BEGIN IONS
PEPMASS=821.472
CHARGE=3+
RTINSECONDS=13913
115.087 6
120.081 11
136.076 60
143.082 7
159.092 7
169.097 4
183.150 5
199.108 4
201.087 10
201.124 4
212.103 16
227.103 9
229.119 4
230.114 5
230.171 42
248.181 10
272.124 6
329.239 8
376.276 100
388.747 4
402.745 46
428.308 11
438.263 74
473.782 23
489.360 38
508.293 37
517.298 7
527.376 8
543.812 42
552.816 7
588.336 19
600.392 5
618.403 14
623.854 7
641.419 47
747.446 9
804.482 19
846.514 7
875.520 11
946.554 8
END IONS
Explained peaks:
  376.28 y1
  489.36 y2
  618.40 y3
  747.45 y4
  846.51 y5
  329.24 b1
  428.31 b2
  527.38 b3
  641.42 b4
  804.48 b5
  875.52 b6
  946.55 b7
  600.39 y3-H2O
  115.09 AA-CO internal
  143.08 AA internal
  201.09 AE internal
  201.12 VE-CO internal
  212.10 AAS-H2O internal
  229.12 VE internal
  230.11 AAS internal
  272.12 AAE internal
  136.08 imm Y
  230.17 whole tag
Likeliest peptide: (tmt)-VVVNYAASAAAAEAVVEEIK(tmt) (confidence 99%)
Chemical formula: C105[13C]8H186N24[15N]2O34
Calculated monoisotopic mass: 2461.3834 Da
Backbone bonds with an ion: 12 of 19
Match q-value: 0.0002
Species: Emiliania huxleyi
Order not fixed by the main ion series: S8-V15

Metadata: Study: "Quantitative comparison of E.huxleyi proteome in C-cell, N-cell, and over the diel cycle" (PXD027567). Sample organism: Emiliania huxleyi. The digest was prepared with trypsin. Fragment spectra were generated by HCD and measured on Q Exactive HF.